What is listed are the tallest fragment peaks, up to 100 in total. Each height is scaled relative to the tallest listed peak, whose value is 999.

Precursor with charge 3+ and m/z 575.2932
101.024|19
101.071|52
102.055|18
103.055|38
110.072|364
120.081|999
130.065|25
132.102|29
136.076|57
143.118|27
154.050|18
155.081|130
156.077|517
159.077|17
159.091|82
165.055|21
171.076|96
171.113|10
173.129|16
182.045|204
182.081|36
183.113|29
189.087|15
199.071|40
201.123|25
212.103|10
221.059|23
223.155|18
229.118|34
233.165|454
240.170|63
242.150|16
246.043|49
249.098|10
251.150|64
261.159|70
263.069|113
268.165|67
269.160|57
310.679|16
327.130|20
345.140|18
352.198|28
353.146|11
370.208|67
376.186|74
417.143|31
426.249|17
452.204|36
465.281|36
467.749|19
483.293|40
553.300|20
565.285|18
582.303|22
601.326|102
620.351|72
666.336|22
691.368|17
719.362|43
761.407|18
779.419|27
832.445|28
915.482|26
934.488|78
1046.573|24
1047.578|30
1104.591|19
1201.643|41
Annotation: {"101.071": "Q immonium", "110.072": "H immonium", "120.081": "F immonium", "143.118": "int(GI-CO)", "155.081": "int(PG)", "156.077": "y1", "159.091": "W immonium", "171.113": "int(GI)", "201.123": "int(ID-CO)", "229.118": "int(ID)", "233.165": "a2", "242.150": "y4 2+", "251.150": "y2-H2O", "261.159": "b2", "263.069": "int(DM[Oxidation])", "268.165": "int(PGI)", "269.160": "y2", "310.679": "y5 2+", "352.198": "y3-H2O", "370.208": "y3", "376.186": "b3", "417.143": "int(DM[Oxidation]PG)", "452.204": "int(WQH)", "465.281": "y4-H2O", "467.749": "y7 2+", "483.293": "y4", "565.285": "int(IWQH)", "582.303": "int(PGIWQ)", "601.326": "y10 2+", "620.351": "y5", "666.336": "y11-NH3 2+", "719.362": "int(PGIWQH)", "934.488": "y7", "1047.578": "y8", "1104.591": "y9", "1201.643": "y10"}
Peptide call: FIDM[Oxidation]PGIWQHLTLH [secure]
Modified residues: oxidation on M4
Elemental formula: C81H118N20O20S
Theoretical neutral mass: 1722.8552 Da
Precursor error: +1.5 ppm
Bonds covered: 11 of 13
Neutral mass: 1722.858 Da

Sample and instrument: Species: Synechococcus elongatus PCC 7942 = FACHB-805. Experimental condition: strain: PCC 7942; material: isolated thylakoid membranes; genotype: wild type; medium: BG11; treatment: growth light (40 µmol photons m-2 s-1); time: 14 days. Protease used: trypsin. MS instrument: Q Exactive.